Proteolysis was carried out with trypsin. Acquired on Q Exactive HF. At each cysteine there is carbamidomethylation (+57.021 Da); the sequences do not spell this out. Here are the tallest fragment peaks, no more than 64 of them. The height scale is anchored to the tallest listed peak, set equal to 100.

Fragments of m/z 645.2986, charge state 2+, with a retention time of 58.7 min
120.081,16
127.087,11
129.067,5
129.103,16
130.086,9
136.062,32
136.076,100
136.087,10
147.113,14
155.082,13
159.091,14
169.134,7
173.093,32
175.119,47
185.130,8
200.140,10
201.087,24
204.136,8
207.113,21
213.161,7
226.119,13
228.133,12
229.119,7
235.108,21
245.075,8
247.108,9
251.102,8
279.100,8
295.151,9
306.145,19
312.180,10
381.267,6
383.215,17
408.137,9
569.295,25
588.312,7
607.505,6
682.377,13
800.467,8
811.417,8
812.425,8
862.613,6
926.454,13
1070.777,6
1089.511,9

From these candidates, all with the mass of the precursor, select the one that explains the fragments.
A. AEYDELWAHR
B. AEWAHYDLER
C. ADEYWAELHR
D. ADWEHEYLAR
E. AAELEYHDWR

Final answer: A, AEYDELWAHR.

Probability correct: 0.99
Peak assignments:
- y1, 175.119
- y2, 312.180
- y3, 383.215
- y4, 569.295
- y5, 682.377
- y6, 811.417
- y7, 926.454
- y8, 1089.511
- b2, 201.087
- y2-17, 295.151
- a2, 173.093
- internal DE, 245.075
- internal YD-28, 251.102
- internal YD, 279.100
- internal EYD, 408.137
- imm Y, 136.076
- imm W, 159.091
- y6 isotope, 812.425